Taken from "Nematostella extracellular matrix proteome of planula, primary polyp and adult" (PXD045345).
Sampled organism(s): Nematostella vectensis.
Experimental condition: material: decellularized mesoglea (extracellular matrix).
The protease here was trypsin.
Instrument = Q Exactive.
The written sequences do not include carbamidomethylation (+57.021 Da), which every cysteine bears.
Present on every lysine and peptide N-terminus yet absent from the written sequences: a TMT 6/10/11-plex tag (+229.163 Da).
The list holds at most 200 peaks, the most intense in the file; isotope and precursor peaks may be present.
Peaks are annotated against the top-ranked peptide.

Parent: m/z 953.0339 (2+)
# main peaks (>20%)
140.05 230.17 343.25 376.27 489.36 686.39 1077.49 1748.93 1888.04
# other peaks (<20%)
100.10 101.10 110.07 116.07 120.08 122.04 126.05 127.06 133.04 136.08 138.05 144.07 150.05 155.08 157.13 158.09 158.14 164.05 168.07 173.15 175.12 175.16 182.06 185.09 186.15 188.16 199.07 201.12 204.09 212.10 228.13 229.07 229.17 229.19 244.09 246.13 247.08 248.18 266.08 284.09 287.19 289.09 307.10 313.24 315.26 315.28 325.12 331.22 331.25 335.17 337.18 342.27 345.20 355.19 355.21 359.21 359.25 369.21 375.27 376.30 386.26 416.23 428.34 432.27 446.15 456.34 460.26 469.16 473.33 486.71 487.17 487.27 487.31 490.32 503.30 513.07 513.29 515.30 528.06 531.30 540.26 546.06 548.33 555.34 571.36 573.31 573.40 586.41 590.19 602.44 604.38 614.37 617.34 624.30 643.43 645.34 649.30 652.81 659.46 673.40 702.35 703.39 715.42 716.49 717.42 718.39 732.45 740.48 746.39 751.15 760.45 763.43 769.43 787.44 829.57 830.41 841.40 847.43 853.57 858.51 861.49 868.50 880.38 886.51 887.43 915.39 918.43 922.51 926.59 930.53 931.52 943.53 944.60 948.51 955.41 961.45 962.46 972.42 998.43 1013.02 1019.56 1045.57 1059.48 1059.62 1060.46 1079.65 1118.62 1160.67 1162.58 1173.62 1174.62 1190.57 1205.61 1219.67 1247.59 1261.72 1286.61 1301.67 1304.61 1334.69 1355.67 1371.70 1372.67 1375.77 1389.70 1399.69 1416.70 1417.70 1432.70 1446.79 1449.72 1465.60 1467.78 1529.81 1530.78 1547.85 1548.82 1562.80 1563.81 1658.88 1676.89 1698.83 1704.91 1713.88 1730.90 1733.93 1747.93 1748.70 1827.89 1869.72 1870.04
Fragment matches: 376.27 (y(1)), 489.36 (y(2)), 604.38 (y(3)), 732.45 (y(4)), 861.49 (y(5)), 1019.56 (y(7)), 1118.62 (y(8)), 1219.67 (y(9)), 1334.69 (y(10)), 1449.72 (y(11)), 1562.80 (y(12)), 343.25 (b(1)), 456.34 (b(2)), 571.36 (b(3)), 686.39 (b(4)), 787.44 (b(5)), 886.51 (b(6)), 943.53 (b(7)), 1173.62 (b(9)), 1301.67 (b(10)), 1416.70 (b(11)), 359.25 (y(1)-NH3), 715.42 (y(4)-NH3), 1432.70 (y(11)-NH3), 769.43 (b(5)-H2O), 868.50 (b(6)-H2O), 315.26 (a(1)), 428.34 (a(2)), 858.51 (a(6)), 230.17 (intact tag)
Rank 1: IIDDTVGTEQDIK 99%
Elemental formula: C77[13C]8H143N17[15N]2O29
Calculated mass: 1904.0508 Da
Precursor mass error: +1.3 ppm
Matched intensity: 33%
Bond coverage: 12 of 12
Organism: Nematostella vectensis